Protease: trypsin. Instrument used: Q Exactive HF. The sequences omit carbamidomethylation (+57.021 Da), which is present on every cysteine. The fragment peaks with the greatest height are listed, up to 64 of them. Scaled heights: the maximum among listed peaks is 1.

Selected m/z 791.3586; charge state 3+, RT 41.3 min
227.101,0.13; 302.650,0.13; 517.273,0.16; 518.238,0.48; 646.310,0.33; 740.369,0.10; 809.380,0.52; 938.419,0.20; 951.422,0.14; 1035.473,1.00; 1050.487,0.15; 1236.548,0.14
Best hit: MLDEHPDLVEGTPEYEEAAAR (very likely)
Share of listed intensity explained: 93%
Cleavages seen: 8 of 20
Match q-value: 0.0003
Peak labels:
227.101,0.13 = int(PE); 302.650,0.13 = n/a; 517.273,0.16 = y5; 518.238,0.48 = y9^2+; 646.310,0.33 = y6; 740.369,0.10 = n/a; 809.380,0.52 = y7; 938.419,0.20 = y8; 951.422,0.14 = b8; 1035.473,1.00 = y9; 1050.487,0.15 = b9; 1236.548,0.14 = b11